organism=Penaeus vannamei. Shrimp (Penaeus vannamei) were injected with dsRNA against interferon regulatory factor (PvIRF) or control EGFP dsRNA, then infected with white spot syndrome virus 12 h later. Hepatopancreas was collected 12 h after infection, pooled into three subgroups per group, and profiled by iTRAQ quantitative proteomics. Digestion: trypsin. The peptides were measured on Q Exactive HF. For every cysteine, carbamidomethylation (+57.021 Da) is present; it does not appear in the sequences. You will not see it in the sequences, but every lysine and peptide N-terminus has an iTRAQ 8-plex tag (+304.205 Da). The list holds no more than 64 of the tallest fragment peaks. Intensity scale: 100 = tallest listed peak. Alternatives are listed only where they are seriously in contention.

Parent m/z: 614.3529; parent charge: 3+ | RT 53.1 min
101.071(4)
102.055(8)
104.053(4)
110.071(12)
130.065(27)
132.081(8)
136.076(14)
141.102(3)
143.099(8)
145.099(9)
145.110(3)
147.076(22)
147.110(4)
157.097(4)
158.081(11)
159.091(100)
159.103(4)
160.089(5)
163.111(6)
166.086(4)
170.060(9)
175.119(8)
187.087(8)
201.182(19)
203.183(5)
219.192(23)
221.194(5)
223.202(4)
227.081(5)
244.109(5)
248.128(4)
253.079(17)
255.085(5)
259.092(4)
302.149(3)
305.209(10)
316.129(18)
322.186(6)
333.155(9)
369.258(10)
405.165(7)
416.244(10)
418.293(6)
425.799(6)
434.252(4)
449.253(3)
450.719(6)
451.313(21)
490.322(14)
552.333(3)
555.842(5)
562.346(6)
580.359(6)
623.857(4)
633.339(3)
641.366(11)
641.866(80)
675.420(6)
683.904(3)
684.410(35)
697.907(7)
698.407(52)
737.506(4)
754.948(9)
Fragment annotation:
y2 +GA: 147.08
y3 +W: 333.16
b1 +K: 737.51
b1++: 369.26
b2++ +I: 425.80
b3++ +E: 490.32
b4++ +M: 555.84
b6++ +DG: 641.87
b7++ +L: 698.41
b8++ +L: 754.95
int. WG: 244.11
Imm-E: 102.06
Imm-M: 104.05
Imm-W: 159.09
Sequence: KIEMDGLLWGA (near certain)
Mods: only the fixed ones; Monoisotopic mass: 1840.0378 Da; Cleavages seen: 8 of 10; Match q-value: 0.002; Precursor neutral mass: 1840.037 Da; Order taken from the database: D5-G6, G10-A11